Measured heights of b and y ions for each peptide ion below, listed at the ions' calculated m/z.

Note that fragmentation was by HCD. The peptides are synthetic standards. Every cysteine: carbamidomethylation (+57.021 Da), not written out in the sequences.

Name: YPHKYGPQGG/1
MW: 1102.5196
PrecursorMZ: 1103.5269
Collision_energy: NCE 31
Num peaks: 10
358.172 18 y4
398.182 22 b3
415.194 14 y5
526.277 20 b4
578.257 24 y6
689.341 27 b5
706.352 52 y7
746.362 28 b6
843.411 100 y8
940.464 20 y9

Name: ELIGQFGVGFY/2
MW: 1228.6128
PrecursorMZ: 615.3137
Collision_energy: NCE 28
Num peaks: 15
182.081 100 y1
243.134 17 b2
329.150 25 y2
356.218 4 b3
386.171 12 y3
413.239 3 b4
485.239 3 y4
541.298 9 b5
542.261 4 y5
688.366 5 b6
689.329 13 y6
745.388 12 b7
844.456 11 b8
901.478 36 b9
1048.546 11 b10

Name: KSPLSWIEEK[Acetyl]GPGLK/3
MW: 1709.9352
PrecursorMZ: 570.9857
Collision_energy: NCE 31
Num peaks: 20
147.113 9 y1
216.134 4 b2
260.197 5 y2
317.218 2 y3
321.203 5 y6 2+
350.195 2 b6 2+
414.271 25 y4
426.271 6 b4
471.293 70 y5
506.787 4 y9 2+
513.303 16 b5
641.398 41 y6
699.382 67 b6
770.441 49 y7
812.466 20 b7
899.483 100 y8
941.509 8 b8
1012.567 14 y9
1070.552 4 b9
1285.679 1 y11

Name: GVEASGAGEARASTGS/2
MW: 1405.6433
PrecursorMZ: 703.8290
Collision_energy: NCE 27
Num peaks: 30
106.050 4 y1
157.097 45 b2
264.119 5 y3
286.140 50 b3
351.151 14 y4
357.177 30 b4
418.199 9 y9 2+
444.209 15 b5
493.239 3 b11 2+
501.230 9 b6
525.744 5 y12 2+
561.263 22 y13 2+
572.267 21 b7
578.289 9 y6
625.784 22 y14 2+
629.289 6 b8
649.326 21 y7
651.308 16 b15 2+
758.332 4 b9
778.369 11 y8
829.369 4 b10
835.390 61 y9
906.428 23 y10
963.449 59 y11
985.470 6 b11
1050.481 100 y12
1056.507 20 b12
1121.518 45 y13
1143.539 8 b13
1250.561 14 y14

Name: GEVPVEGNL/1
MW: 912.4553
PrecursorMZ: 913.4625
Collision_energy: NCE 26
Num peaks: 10
187.071 1 b2
286.140 4 b3
383.193 10 b4
432.209 7 y4
482.261 5 b5
611.304 17 b6
628.330 100 y6
668.325 5 b7
727.398 8 y7
782.368 5 b8

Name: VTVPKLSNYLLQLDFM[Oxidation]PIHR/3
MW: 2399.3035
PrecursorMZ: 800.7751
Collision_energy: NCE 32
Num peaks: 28
175.119 55 y1
201.123 46 b2
300.192 4 b3
312.178 29 y2
408.713 5 y6 2+
420.253 4 b8 2+
425.262 4 y3
466.226 5 y7 2+
501.785 20 b9 2+
522.315 100 y4
522.768 13 y8 2+
558.327 20 b10 2+
586.798 14 y9 2+
614.869 5 b11 2+
643.340 11 y10 2+
669.350 27 y5
678.898 4 b12 2+
839.499 44 b8
931.445 95 y7
938.493 11 y15 2+
1002.562 64 b9
1044.530 71 y8
1051.067 43 y17 2+
1100.601 11 y18 2+
1115.646 37 b10
1172.588 50 y9
1228.730 17 b11
1285.672 35 y10

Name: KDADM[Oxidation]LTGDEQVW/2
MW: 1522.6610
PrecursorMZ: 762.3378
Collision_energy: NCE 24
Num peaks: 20
205.097 93 y1
244.129 2 b2
304.166 74 y2
315.166 3 b3
432.224 4 y3
482.208 6 b9 2+
546.729 32 b10 2+
577.229 8 b5
610.759 100 b11 2+
660.293 75 b12 2+
690.313 25 b6
733.315 4 y6
791.360 33 b7
834.363 7 y7
848.382 5 b8
947.447 3 y8
963.409 21 b9
1092.451 24 b10
1220.510 88 b11
1319.578 40 b12

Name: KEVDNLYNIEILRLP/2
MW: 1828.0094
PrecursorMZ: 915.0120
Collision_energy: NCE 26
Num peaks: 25
116.071 4 y1
229.155 3 y2
258.145 5 b2
357.213 13 b3
385.256 20 y3
472.240 32 b4
498.340 23 y4
586.283 3 b5
611.424 17 y5
699.367 21 b6
740.466 25 y6
800.938 40 b13 2+
853.551 14 y7
857.480 100 b14 2+
862.430 11 b7
967.594 30 y8
976.473 4 b8
1089.557 8 b9
1130.657 43 y9
1218.600 7 b10
1243.741 9 y10
1331.684 4 b11
1357.784 14 y11
1472.811 7 y12
1571.879 4 y13

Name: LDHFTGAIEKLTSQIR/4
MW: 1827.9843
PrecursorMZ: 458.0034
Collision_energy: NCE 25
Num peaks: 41
175.119 8 y1
229.118 2 b2
252.150 4 y4 2+
257.126 1 b4 2+
288.203 24 y2
302.674 2 y5 2+
307.650 8 b5 2+
336.161 8 b6 2+
359.216 1 y6 2+
363.221 39 y9 3+
366.177 12 b3
371.680 8 b7 2+
386.900 3 y10 3+
405.907 1 y11 3+
416.262 21 y3
423.264 30 y7 2+
428.222 2 b8 2+
439.589 2 y12 3+
487.785 75 y8 2+
503.294 26 y4
513.246 6 b4
534.298 5 y14 3+
544.327 100 y9 2+
556.790 4 b10 2+
572.641 70 y15 3+
579.846 32 y10 2+
604.341 43 y5
608.356 67 y11 2+
613.332 4 b11 2+
614.293 10 b5
658.880 10 y12 2+
663.856 6 b12 2+
671.315 32 b6
707.372 2 b13 2+
717.425 42 y6
732.414 14 y13 2+
742.352 67 b7
845.520 9 y7
855.436 6 b8
974.563 5 y8
984.479 4 b9